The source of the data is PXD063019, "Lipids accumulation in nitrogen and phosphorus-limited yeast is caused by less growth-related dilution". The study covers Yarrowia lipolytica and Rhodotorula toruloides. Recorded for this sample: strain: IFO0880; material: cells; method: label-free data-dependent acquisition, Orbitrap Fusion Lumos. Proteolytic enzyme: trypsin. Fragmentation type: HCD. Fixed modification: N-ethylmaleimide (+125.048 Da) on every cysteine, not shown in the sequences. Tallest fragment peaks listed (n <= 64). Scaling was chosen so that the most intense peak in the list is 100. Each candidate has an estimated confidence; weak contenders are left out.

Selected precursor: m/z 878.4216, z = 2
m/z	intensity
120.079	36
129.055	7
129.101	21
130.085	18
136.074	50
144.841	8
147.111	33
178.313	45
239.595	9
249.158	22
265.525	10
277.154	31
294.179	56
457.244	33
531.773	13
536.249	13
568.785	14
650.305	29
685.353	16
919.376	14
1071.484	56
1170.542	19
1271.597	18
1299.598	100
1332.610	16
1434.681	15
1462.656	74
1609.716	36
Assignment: YLFFNRDDVEYFK
Conf.: near certain, 99%
Modifications: none
Elemental formula: C85H114N18O23
Calculated monoisotopic mass: 1754.8304 Da
Mass error: -1.0 ppm
Explained intensity: 83%
Backbone bonds with an ion: 7 of 12
Observed mass: 1754.829 Da
Stretches of unproven order: Y1-L2, F4-D8
Marked peaks:
m/z 147.11: y1
m/z 294.18: y2
m/z 457.24: y3
m/z 685.35: y5
m/z 1332.61: y10
m/z 277.15: b2
m/z 1071.48: b8
m/z 536.25: b8^2+
m/z 1170.54: b9
m/z 1299.60: b10
m/z 650.31: b10^2+
m/z 1462.66: b11
m/z 1609.72: b12
m/z 129.10: y1-H2O
m/z 130.09: y1-NH3
m/z 249.16: a2
m/z 1271.60: a10
m/z 120.08: Imm-F
m/z 136.07: Imm-Y